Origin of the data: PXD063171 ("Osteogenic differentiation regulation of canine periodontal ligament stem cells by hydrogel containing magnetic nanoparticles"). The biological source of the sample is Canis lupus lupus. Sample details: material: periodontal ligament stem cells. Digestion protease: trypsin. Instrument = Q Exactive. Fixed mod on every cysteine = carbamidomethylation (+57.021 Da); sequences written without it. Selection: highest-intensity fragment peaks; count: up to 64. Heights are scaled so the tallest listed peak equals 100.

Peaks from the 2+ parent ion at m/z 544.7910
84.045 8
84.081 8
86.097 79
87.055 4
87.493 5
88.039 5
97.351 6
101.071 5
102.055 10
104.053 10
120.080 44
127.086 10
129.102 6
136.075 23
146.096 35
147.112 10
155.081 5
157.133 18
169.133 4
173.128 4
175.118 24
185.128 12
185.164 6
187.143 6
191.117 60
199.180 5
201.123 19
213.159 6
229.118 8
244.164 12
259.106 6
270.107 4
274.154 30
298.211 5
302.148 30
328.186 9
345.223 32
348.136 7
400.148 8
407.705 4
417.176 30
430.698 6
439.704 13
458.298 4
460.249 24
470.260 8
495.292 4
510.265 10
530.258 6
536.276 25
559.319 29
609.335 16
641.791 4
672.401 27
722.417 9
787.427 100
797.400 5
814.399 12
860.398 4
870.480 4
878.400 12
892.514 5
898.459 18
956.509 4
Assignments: 175.118 y1; 345.223 y3; 460.249 y4; 559.319 y5; 672.401 y6; 787.427 y7; 302.148 b2; 417.176 b3; 530.258 b4; 898.459 y8-NH3; 400.148 b3-NH3; 146.096 a1; 274.154 a2; 536.276 p-NH3++; 185.164 internal LV-CO; 201.123 internal DL-CO; 213.159 internal LV; 229.118 internal DL; 328.186 internal DLV; 84.045 imm. Q-NH3; 86.097 imm. L/I; 88.039 imm. D; 101.071 imm. Q; 120.080 imm. F
Top hit: [+26.0157]-FQDLVDAVR - 85%
Modifications: an acetaldehyde adduct on the N-terminus
Monoisotopic mass: 1087.5662 Da
Error: +1.1 ppm
Explained intensity: 62%